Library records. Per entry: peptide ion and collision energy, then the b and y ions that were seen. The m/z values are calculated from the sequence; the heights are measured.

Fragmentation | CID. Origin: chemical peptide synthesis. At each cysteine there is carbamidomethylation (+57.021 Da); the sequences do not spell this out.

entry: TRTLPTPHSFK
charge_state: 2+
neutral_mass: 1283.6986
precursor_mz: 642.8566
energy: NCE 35
m_z: [258.156, 285.174, 294.181, 308.166, 335.698, 358.690, 359.204, 381.213, 384.224, 407.216, 452.754, 463.758, 472.288, 496.270, 514.282, 518.272, 569.804, 592.333, 615.325, 670.388, 716.373, 767.441, 813.425, 904.500, 926.509, 991.532, 1027.557, 1138.600, 1183.658]
ab: [8, 1, 17, 5, 1, 1, 8, 42, 4, 3, 44, 1, 85, 85, 3, 9, 57, 3, 70, 100, 5, 6, 47, 80, 9, 37, 22, 14, 1]
label: ["b2", "b5^2", "y2", "y5^2", "b6^2", "y6^2", "b3", "y3", "b7^2", "y7^2", "b8^2", "y8^2", "b4", "b9^2", "y9^2", "y4", "b10^2", "y10^2", "y5", "b6", "y6", "b7", "y7", "b8", "y8", "b9", "y9", "b10", "y10"]

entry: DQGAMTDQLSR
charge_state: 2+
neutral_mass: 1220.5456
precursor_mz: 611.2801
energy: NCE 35
m_z: [175.119, 244.093, 262.151, 301.114, 360.188, 372.151, 375.235, 425.708, 489.737, 503.192, 503.294, 553.767, 604.240, 618.321, 719.266, 719.368, 847.325, 850.409, 921.446, 960.409, 978.467, 1047.441, 1106.526]
ab: [1, 28, 16, 20, 1, 26, 12, 1, 1, 37, 37, 7, 6, 24, 85, 85, 5, 95, 17, 20, 100, 7, 1]
label: ["y1", "b2", "y2", "b3", "y6^2", "b4", "y3", "y7^2", "y9^2", "b5", "y4", "y10^2", "b6", "y5", "b7", "y6", "b8", "y7", "y8", "b9", "y9", "b10", "y10"]

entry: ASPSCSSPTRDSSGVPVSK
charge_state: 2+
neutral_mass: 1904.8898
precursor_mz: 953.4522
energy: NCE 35
m_z: [333.213, 343.161, 430.266, 438.227, 503.192, 590.224, 615.328, 658.844, 673.388, 677.256, 689.289, 738.823, 760.420, 782.375, 787.349, 836.883, 874.418, 875.356, 875.447, 880.399, 1031.458, 1031.548, 1132.596, 1146.484, 1229.648, 1233.516, 1316.680, 1320.548, 1377.570, 1403.713, 1476.638, 1573.691, 1650.775, 1672.760]
ab: [1, 6, 64, 2, 3, 5, 4, 5, 10, 5, 3, 8, 23, 11, 10, 11, 64, 15, 15, 22, 8, 8, 6, 15, 9, 6, 5, 7, 6, 3, 100, 1, 1, 5]
label: ["y3", "b4", "y4", "y9^2", "b5", "b6", "y12^2", "y13^2", "y7", "b7", "b14^2", "b15^2", "y8", "y15^2", "b16^2", "b17^2", "y17^2", "b9", "y9", "b18^2", "b10", "y10", "y11", "b11", "y12", "b12", "y13", "b13", "b14", "y14", "b15", "b16", "y16", "b17"]

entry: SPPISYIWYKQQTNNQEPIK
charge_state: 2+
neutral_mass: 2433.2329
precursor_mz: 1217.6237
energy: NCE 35
m_z: [357.250, 395.229, 482.261, 486.292, 600.304, 614.351, 618.327, 645.324, 664.352, 682.356, 728.394, 745.884, 746.385, 758.408, 838.923, 842.437, 895.465, 943.484, 944.488, 974.981, 976.997, 1020.513, 1039.503, 1071.543, 1088.029, 1107.551, 1125.581, 1144.571, 1174.108, 1199.601, 1235.646, 1327.696, 1363.704, 1490.760, 1491.763, 1592.811, 1676.839, 1706.854, 1789.923, 1820.897, 1948.955, 1952.986]
ab: [8, 7, 3, 7, 2, 4, 1, 13, 2, 1, 13, 2, 1, 36, 6, 18, 2, 44, 47, 2, 4, 27, 6, 32, 2, 38, 55, 10, 30, 40, 9, 75, 22, 74, 82, 9, 100, 8, 26, 8, 5, 5]
label: ["y3", "b4", "b5", "y4", "y10^2", "y5", "b10^2", "b6", "y11^2", "b11^2", "y6", "y12^2", "b12^2", "b7", "y13^2", "y7", "y14^2", "y8", "b8", "b16^2", "y15^2", "y16^2", "b17^2", "y9", "b18^2", "b9", "y18^2", "b19^2", "y19^2", "y10", "b10", "y11", "b11", "y12", "b12", "b13", "y13", "b14", "y14", "b15", "b16", "y15"]

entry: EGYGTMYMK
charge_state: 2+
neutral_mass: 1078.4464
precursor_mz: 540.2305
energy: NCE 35
m_z: [187.071, 278.153, 286.632, 337.156, 350.135, 407.156, 441.217, 447.198, 508.204, 572.257, 639.244, 673.305, 730.326, 802.308, 893.390, 933.348, 950.411]
ab: [4, 51, 1, 2, 6, 7, 77, 49, 28, 100, 5, 47, 74, 3, 11, 11, 3]
label: ["b2", "y2", "y4^2", "y5^2", "b3", "b4", "y3", "y7^2", "b5", "y4", "b6", "y5", "y6", "b7", "y7", "b8", "y8"]

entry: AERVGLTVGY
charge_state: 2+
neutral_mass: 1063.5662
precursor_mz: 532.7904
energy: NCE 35
m_z: [182.081, 201.087, 239.103, 257.143, 338.171, 357.188, 364.208, 413.743, 439.219, 442.253, 456.257, 497.272, 513.278, 552.303, 609.324, 626.362, 708.393, 727.410, 826.478, 864.494, 883.500, 993.536]
ab: [19, 5, 51, 1, 15, 11, 1, 9, 17, 19, 10, 1, 4, 3, 5, 34, 8, 33, 100, 5, 31, 1]
label: ["y1", "b2", "y2", "b5^2", "y3", "b3", "b7^2", "b8^2", "y4", "b9^2", "b4", "y9^2", "b5", "y5", "y6", "b6", "y7", "b7", "b8", "y8", "b9", "y9"]

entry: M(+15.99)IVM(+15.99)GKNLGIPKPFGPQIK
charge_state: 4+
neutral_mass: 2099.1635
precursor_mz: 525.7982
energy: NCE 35
m_z: [243.158, 260.197, 261.127, 305.520, 337.871, 345.203, 346.677, 360.195, 388.255, 393.729, 403.699, 432.268, 438.914, 460.241, 471.265, 485.308, 488.751, 506.303, 507.231, 531.987, 539.295, 542.330, 545.293, 562.845, 564.252, 571.646, 580.999, 591.356, 614.022, 614.332, 651.717, 652.027, 657.867, 689.398, 692.347, 704.919, 706.394, 779.928, 786.451, 797.477, 806.390, 808.439, 914.546, 919.474, 920.529, 976.495, 977.536, 1011.599, 1089.579, 1181.704]
ab: [1, 1, 5, 1, 1, 1, 1, 3, 1, 11, 4, 2, 1, 12, 5, 2, 5, 60, 15, 2, 1, 3, 5, 5, 3, 3, 19, 55, 100, 100, 14, 14, 3, 3, 3, 10, 4, 1, 10, 1, 4, 2, 1, 4, 1, 1, 1, 1, 2, 1]
label: ["y4^2", "y2", "b2", "y8^3", "y9^3", "y6^2", "b6^2", "b3", "y3", "y7^2", "b7^2", "y12^3", "b12^3", "b8^2", "b13^3", "y4", "b9^2", "y9^2", "b4", "y15^3", "b15^3", "y5", "b10^2", "y10^2", "b5", "b16^3", "y16^3", "y11^2", "y17^3", "b17^3", "y18^3", "b18^3", "b12^2", "y6", "b6", "y13^2", "b13^2", "b14^2", "y7", "y15^2", "b7", "b15^2", "y8", "b8", "y17^2", "b9", "b18^2", "y9", "b10", "y11"]

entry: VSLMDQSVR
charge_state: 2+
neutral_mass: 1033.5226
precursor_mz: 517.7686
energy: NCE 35
m_z: [175.119, 187.108, 245.143, 274.187, 300.192, 302.656, 361.219, 368.176, 424.718, 431.232, 468.234, 489.278, 546.259, 604.305, 674.318, 735.345, 761.350, 848.429, 860.418, 935.461]
ab: [7, 13, 6, 8, 18, 1, 22, 3, 97, 14, 21, 33, 11, 100, 6, 94, 5, 60, 5, 20]
label: ["y1", "b2", "y4^2", "y2", "b3", "y5^2", "y3", "y6^2", "y7^2", "b4", "y8^2", "y4", "b5", "y5", "b6", "y6", "b7", "y7", "b8", "y8"]

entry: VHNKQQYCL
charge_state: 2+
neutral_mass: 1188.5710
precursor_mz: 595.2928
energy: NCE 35
m_z: [237.135, 240.140, 292.133, 304.169, 351.178, 368.198, 420.208, 449.730, 455.196, 477.229, 479.272, 529.745, 545.759, 583.254, 607.331, 711.313, 735.390, 839.408, 898.453, 953.451, 1058.484, 1090.510]
ab: [39, 1, 23, 1, 9, 3, 2, 6, 15, 1, 10, 37, 51, 8, 7, 6, 23, 12, 41, 100, 1, 1]
label: ["b2", "b4^2", "y2", "b5^2", "b3", "b6^2", "y6^2", "b7^2", "y3", "y7^2", "b4", "b8^2", "y8^2", "y4", "b5", "y5", "b6", "y6", "b7", "y7", "b8", "y8"]

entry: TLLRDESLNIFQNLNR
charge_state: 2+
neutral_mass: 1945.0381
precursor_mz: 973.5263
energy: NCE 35
m_z: [289.162, 328.223, 402.246, 464.759, 484.324, 509.775, 516.289, 521.780, 566.317, 578.322, 599.351, 644.347, 651.856, 674.354, 715.886, 728.394, 791.416, 809.918, 815.426, 829.449, 866.460, 886.471, 904.500, 923.003, 928.510, 1018.543, 1042.553, 1131.627, 1155.637, 1218.659, 1302.705, 1347.702, 1430.764, 1462.729, 1544.807, 1618.830, 1657.891, 1731.914, 1771.934]
ab: [2, 2, 5, 1, 15, 1, 11, 2, 4, 3, 63, 15, 2, 1, 3, 45, 52, 14, 11, 3, 11, 3, 26, 7, 18, 41, 37, 23, 38, 100, 29, 80, 22, 47, 12, 1, 7, 1, 24]
label: ["y2", "b3", "y3", "b8^2", "b4", "y8^2", "y4", "b9^2", "y9^2", "b10^2", "b5", "y5", "b11^2", "y11^2", "b12^2", "b6", "y6", "y13^2", "b7", "b14^2", "y14^2", "b15^2", "y7", "y15^2", "b8", "y8", "b9", "y9", "b10", "y10", "b11", "y11", "b12", "y12", "b13", "y13", "b14", "y14", "b15"]

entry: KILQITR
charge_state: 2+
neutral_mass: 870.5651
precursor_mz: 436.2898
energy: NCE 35
m_z: [175.119, 242.168, 242.186, 259.158, 276.167, 298.710, 315.700, 349.234, 355.270, 372.242, 389.251, 483.329, 517.309, 596.413, 630.393, 697.461, 743.477]
ab: [3, 7, 7, 1, 4, 1, 2, 1, 4, 2, 9, 1, 20, 2, 100, 3, 65]
label: ["y1", "b4^2", "b2", "y4^2", "y2", "b5^2", "y5^2", "b6^2", "b3", "y6^2", "y3", "b4", "y4", "b5", "y5", "b6", "y6"]

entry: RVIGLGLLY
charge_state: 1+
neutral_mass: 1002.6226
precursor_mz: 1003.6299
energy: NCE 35
m_z: [295.165, 369.261, 408.249, 426.282, 465.271, 539.366, 578.355, 596.388, 635.376, 709.472, 748.460, 822.556, 847.529]
ab: [1, 6, 1, 14, 1, 9, 2, 13, 2, 36, 3, 100, 2]
label: ["y2", "b3", "y3", "b4", "y4", "b5", "y5", "b6", "y6", "b7", "y7", "b8", "y8"]

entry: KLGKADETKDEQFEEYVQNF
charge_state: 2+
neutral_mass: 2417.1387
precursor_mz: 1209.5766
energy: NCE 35
m_z: [408.188, 427.303, 498.340, 507.256, 543.793, 608.314, 613.367, 670.320, 672.344, 742.409, 745.878, 788.352, 799.362, 810.399, 843.457, 874.921, 903.397, 928.405, 956.452, 960.910, 971.552, 1070.016, 1075.473, 1086.579, 1088.987, 1127.037, 1145.529, 1215.622, 1332.574, 1343.680, 1447.601, 1490.749, 1575.696, 1619.791, 1676.744, 1748.834, 1805.786, 1911.897, 1920.813, 1991.850]
ab: [5, 4, 2, 3, 1, 1, 17, 4, 1, 12, 2, 1, 4, 3, 10, 8, 1, 2, 12, 1, 21, 100, 4, 35, 11, 78, 14, 13, 7, 20, 2, 18, 5, 19, 8, 19, 11, 11, 3, 4]
label: ["y3", "b4", "b5", "y4", "b10^2", "b11^2", "b6", "y5", "b12^2", "b7", "b13^2", "y12^2", "y6", "b14^2", "b8", "b15^2", "y14^2", "y7", "b16^2", "y15^2", "b9", "b18^2", "y8", "b10", "y18^2", "b19^2", "y19^2", "b11", "y10", "b12", "y11", "b13", "y12", "b14", "y13", "b15", "y14", "b16", "y15", "y16"]